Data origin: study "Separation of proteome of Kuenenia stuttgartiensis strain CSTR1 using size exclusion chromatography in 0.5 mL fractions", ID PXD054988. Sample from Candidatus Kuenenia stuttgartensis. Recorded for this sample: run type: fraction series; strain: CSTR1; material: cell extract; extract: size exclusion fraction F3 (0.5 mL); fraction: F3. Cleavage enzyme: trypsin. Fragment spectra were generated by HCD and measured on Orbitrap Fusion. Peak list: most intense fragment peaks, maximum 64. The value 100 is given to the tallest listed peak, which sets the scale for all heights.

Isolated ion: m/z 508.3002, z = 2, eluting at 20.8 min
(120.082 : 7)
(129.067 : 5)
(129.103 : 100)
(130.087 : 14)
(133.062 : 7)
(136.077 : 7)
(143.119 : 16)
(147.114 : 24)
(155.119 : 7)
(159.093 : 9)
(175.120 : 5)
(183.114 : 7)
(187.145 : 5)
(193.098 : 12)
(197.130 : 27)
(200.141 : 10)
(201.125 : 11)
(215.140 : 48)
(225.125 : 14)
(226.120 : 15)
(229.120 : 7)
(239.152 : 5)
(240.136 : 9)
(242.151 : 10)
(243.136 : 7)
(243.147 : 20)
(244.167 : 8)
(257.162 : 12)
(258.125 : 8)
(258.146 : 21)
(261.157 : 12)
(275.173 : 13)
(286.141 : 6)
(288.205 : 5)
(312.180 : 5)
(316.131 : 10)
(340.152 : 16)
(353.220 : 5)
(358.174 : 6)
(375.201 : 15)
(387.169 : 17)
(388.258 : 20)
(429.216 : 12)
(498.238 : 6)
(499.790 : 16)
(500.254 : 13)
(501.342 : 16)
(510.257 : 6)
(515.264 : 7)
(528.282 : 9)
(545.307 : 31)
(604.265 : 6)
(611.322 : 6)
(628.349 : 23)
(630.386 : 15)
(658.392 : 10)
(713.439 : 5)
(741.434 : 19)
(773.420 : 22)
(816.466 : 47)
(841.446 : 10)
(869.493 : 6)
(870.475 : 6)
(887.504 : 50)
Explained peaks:
129.103 y1-H2O
130.087 y1-NH3
147.114 y1
159.093 imm W
183.114 b2-NH3
200.141 b2
257.162 y2-H2O
258.146 y2-NH3
275.173 y2
387.169 internal AWE
388.258 y3
429.216 internal WEI
498.238 b4-NH3
499.790 prec-NH3++
500.254 internal AWEI
501.342 y4
515.264 b4
611.322 b5-NH3
628.349 b5
630.386 y5
713.439 a6
741.434 b6
816.466 y6
869.493 b7
870.475 y7-NH3
887.504 y7
Top hit: KAWEILQK
P(correct): 99%
Formula: C48H78N12O12; Calculated monoisotopic mass: 1014.5862 Da; Mass error: -0.4 ppm; Intensity explained: 53%; Backbone bonds with an ion: 7 of 7; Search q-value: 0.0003; Source protein: 2,3-bisphosphoglycerate-independent phosphoglycerate mutase 1 (apgM1, Q1Q1J1); Taxon: Kuenenia stuttgartiensis; Order not shown by the fragments: none